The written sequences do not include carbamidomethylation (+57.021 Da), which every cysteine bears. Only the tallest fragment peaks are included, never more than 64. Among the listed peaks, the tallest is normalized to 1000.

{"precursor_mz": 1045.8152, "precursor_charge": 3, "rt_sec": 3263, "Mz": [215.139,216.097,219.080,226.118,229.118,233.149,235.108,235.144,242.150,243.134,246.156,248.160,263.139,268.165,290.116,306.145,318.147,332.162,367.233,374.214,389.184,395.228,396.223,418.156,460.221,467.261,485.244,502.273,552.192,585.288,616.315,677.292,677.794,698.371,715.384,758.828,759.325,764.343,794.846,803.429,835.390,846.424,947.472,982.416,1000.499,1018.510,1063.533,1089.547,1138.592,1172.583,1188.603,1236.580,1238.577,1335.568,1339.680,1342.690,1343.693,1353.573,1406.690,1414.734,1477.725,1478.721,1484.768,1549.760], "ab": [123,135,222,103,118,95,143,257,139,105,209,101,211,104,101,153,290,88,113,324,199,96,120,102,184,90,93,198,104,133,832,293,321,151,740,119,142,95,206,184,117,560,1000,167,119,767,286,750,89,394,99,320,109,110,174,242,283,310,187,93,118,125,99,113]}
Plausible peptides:
1. VYGTDDLAM(+15.99)WNAYAAAGLM(+15.99)AATMVNQGAAR (prob. 0.99)
Modifications: oxidation on M9 and oxidation on M19; Calculated monoisotopic mass: 3134.4260 Da; Error: -0.7 ppm; Intensity explained: 71%; Cleavages seen: 17 of 29; Protein: Methyl-coenzyme M reductase I subunit beta (mcrB, O27236); Position in protein: 293-322; Organism: Methanothermobacter thermautotrophicus; Neutral mass: 3134.424 Da; Residues the ladder does not order: V1-Y2, G3-L7, W10-A12, Y13-A15, G17-L18, G27-A28, A29-R30
Assigned peaks: internal AM(+15.99) 219.080; internal DL 229.118; internal AY 235.108; a2 235.144; internal AGL 242.150; y2 246.156; b2 263.139; internal M(+15.99)AA 290.116; internal AYA 306.145; internal GLM(+15.99) 318.147; internal LAM(+15.99) 332.162; y4 374.214; internal AGLM(+15.99) 389.184; y5-NH3 485.244; y5 502.273; y6 616.315; y7 715.384; b7 764.343; b8 835.390; y8 846.424; y9 947.472; b9 982.416; y10-H2O 1000.499; y10 1018.510; y11 1089.547; y12-CH4SO 1172.583; y12 1236.580; b12-H2O 1335.568; y14-CH4SO 1342.690; y14-CH4SO M+1 1343.693; b12 1353.573; y14 1406.690; y15 1477.725; y15 M+1 1478.721; y16-CH4SO 1484.768

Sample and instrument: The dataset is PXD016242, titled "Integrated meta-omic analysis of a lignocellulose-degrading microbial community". Experimental condition: organism: SEM1b microbial consortium (Ruminiclostridium thermocellum, Coprothermobacter proteolyticus, Methanothermobacter thermautotrophicus and others); material: cells from culture; medium: spruce cellulose medium; time: 18 h. Enzymatic digestion was performed using trypsin. Acquisition details: instrument Q Exactive, fragmentation HCD.